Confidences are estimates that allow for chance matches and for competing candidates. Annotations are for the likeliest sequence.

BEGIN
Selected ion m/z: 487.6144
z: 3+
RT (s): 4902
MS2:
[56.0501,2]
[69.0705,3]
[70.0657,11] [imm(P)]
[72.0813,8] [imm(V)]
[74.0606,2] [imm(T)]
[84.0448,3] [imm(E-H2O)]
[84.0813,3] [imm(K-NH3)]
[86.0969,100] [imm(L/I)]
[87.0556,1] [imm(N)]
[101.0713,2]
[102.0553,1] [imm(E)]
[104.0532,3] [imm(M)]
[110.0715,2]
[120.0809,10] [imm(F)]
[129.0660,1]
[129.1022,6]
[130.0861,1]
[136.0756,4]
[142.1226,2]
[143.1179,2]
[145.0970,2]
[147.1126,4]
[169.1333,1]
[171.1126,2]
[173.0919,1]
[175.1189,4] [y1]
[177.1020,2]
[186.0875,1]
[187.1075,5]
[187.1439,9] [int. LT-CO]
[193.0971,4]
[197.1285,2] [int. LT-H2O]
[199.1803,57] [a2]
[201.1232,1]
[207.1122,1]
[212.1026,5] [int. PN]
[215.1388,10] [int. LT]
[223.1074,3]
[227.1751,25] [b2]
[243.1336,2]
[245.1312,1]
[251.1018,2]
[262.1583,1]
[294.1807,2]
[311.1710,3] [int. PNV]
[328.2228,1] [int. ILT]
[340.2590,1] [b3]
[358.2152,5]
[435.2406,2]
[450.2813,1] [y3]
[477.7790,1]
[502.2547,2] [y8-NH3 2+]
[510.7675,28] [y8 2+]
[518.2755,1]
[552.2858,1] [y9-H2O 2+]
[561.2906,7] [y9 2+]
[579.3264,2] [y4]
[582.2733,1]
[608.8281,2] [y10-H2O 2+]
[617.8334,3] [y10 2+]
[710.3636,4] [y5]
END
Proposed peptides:
1. IILTPNVMEFKR | 0.99
Molecular formula: C67H113N17O17S
Precursor mass error: -0.5 ppm
Backbone bonds with an ion: 7 of 11
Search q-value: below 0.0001
From protein: ATP-dependent (S)-NAD(P)H-hydrate dehydratase (CNAG_05097, J9VIT7)
Protein positions: 165-176
Measured neutral mass: 1459.821 Da
Order not fixed by the main ion series: P5-V7, F10-K11

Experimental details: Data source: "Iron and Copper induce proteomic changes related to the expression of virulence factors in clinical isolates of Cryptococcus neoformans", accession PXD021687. The sample is from Cryptococcus neoformans VNI. The sample: strain: clinical isolate 2807 (VNI); material: cytoplasmic protein extract of yeast cells; medium: minimal medium. Cleavage enzyme: trypsin. Mass spectrometer used: Q Exactive HF.